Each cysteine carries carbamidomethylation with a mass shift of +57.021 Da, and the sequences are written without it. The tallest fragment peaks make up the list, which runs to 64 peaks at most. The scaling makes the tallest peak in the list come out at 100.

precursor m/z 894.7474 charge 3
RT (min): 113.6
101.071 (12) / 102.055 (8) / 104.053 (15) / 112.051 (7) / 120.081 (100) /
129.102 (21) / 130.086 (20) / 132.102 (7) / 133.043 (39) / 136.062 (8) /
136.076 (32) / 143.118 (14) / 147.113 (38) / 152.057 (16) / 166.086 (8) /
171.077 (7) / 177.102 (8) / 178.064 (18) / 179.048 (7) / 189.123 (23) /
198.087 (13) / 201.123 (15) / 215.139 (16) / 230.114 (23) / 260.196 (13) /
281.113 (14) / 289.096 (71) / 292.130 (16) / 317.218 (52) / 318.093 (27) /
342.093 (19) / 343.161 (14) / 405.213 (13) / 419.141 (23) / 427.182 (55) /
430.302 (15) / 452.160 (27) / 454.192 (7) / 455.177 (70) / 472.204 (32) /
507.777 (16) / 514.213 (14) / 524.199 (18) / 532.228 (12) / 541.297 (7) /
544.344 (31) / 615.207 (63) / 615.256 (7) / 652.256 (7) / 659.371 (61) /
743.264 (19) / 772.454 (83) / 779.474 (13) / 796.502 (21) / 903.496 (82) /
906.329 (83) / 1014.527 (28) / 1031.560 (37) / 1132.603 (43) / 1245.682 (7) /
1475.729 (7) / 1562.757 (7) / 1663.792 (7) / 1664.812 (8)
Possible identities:
#1 [-17.0265]-QDDLCQYITSDDLTQMLDNLGLK - high
Mods: cyclisation to pyroglutamate on the N-terminus
Cleavages seen: 18 of 22
Source protein: Histamine N-methyltransferase (HNMT, P50135)
Protein positions: 192-214
Residues whose order the peaks leave open: Q1-D3, I8-T9
Annotated peaks:
- y1+, 147.113
- y2+, 260.196
- y3+, 317.218
- y4+, 430.302
- y5+, 544.344
- y6+, 659.371
- y7+, 772.454
- y8+, 903.496
- y9+, 1031.560
- y10+, 1132.603
- y11+, 1245.682
- y13+, 1475.729
- y14+, 1562.757
- b3+, 342.093
- b4+, 455.177
- b5+, 615.207
- b6+, 743.264
- b7+, 906.329
- y1-H2O+, 129.102
- y1-NH3+, 130.086
- y9-NH3+, 1014.527
- a4+, 427.182
- int(IT), 215.139
- int(TQ), 230.114
- int(CQ), 289.096
- int(QY), 292.130
- int(SDD), 318.093
- int(LDN), 343.161
- int(QYI), 405.213
- int(TSDD), 419.141
- int(CQY), 452.160
- immonium Q, 101.071
- immonium M, 104.053
- immonium C(cam), 133.043
- immonium Y, 136.076

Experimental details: The material is from Homo sapiens. Conditions of this sample: method: Q Exactive. The data were collected using HCD fragmentation.